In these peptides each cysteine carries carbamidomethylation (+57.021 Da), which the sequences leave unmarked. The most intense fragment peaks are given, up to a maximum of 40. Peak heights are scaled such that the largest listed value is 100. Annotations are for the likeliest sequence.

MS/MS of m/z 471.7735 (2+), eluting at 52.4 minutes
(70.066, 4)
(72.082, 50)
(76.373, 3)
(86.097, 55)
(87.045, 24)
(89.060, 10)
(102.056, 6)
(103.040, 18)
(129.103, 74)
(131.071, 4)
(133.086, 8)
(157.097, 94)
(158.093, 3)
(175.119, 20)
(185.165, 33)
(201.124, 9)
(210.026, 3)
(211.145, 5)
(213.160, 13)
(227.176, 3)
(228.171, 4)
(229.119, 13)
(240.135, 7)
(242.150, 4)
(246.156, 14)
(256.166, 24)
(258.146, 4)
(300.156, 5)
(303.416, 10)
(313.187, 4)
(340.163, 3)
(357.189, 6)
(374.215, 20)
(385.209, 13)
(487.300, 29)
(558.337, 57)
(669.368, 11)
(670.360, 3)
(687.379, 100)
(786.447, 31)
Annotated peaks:
  175.119 y1 +R
  246.156 y2 +A
  374.215 y3 +Q
  487.300 y4 +L
  558.337 y5 +A
  687.379 y6 +E
  786.447 y7 +V
  157.097 b1 +[Carbamyl]-L
  256.166 b2 +V
  385.209 b3 +E
  158.093 y1-NH3
  357.189 y3-NH3
  669.368 y6-H2O
  670.360 y6-NH3
  129.103 a1
  228.171 a2
  201.124 int. VE-CO
  229.119 int. VE
  242.150 int. LQ
  300.156 int. VEA
  313.187 int. ALQ
  72.082 Imm-V
  86.097 Imm-L/I
  102.056 Imm-E
Proposed sequence: [Carbamyl]-LVEALQAR (fairly high, 90%)
Formula: C40H71N13O13 | Precursor error: +3.2 ppm | Explained intensity: 81% | Source protein: Putative cation-transporting ATPase F (ctpF, A0A0S4KMH3) | Residues: 626-633 | Protein's organism: Candidatus Nitrospira | Precursor neutral mass: 941.532 Da

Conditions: The sample was obtained from Candidatus Nitrospira inopinata. Proteolysis was carried out with trypsin. Spectra from Q Exactive HF, fragmentation method HCD.